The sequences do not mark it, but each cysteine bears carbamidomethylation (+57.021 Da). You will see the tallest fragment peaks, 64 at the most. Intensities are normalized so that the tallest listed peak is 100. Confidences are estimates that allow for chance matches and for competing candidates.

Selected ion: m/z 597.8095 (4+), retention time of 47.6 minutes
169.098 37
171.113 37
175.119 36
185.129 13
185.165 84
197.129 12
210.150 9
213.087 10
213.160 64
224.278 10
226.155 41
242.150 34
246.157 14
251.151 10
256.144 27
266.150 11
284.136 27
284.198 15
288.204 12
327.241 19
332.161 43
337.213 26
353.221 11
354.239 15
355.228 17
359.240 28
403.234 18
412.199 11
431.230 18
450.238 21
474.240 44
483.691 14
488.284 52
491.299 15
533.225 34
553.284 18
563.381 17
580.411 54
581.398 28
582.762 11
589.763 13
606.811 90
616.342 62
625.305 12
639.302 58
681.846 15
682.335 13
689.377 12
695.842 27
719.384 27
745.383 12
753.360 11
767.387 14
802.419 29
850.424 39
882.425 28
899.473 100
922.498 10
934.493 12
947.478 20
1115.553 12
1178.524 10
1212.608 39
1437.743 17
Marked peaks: {"y1+": 175.119, "y2+": 246.157, "y3+": 359.240, "y4+": 488.284, "y5+": 616.342, "y6+": 802.419, "y7+": 899.473, "y7++": 450.238, "b2+": 213.160, "b11++": 639.302, "b12++": 695.842, "b13++": 745.383, "a2+": 185.165, "internal PWQ": 412.199}
Sequences that fit: {"IVVTEM[Oxidation]EHHANLVPWQELAR": "almost certain"}
Monoisotopic mass: 2387.2056 Da | Precursor error: +1.4 ppm | Share of listed intensity explained: 35% | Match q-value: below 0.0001 | Residues whose order the peaks leave open: I1-V2, V3-N11

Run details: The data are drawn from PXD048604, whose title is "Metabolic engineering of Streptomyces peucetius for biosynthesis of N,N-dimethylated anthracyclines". This sample is of Streptomyces peucetius subsp. caesius origin. Peptides were produced with trypsin as the protease. Run on Q Exactive HF, fragmented with HCD.